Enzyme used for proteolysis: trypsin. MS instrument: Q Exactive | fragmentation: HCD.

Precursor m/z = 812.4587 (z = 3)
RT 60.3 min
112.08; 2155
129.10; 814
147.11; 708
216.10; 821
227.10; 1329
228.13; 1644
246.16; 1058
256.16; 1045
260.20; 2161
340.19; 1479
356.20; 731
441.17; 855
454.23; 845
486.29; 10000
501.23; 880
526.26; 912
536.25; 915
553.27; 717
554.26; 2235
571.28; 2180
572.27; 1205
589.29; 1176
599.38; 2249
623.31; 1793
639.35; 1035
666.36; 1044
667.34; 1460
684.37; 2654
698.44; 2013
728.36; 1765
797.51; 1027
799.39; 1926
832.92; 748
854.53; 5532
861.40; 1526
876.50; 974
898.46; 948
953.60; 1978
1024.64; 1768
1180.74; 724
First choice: GASQNIIPSSTGAAK(fo)AVGVVLPELK
Chance of being right: 90%
Other contenders: none close
Calculated mass: 2434.3431 Da
Precursor error: +4.6 ppm
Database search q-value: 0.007
Measured neutral mass: 2434.354 Da
Matched peaks:
ion	m/z
y1-18	129.10
y1	147.11
b3	216.10
int(PE)	227.10
int(NI)	228.13
int(VGV)	256.16
y2	260.20
int(LPE)	340.19
b5-17	441.17
y4	486.29
int(PSSTGA)	501.23
b6-18	553.27
b6-17	554.26
b6	571.28
y5	599.38
b7-18	666.36
b7-17	667.34
b7	684.37
y6	698.44
y7	797.51
y8	854.53
y18^2	876.50
y9	953.60
y10	1024.64
y11	1180.74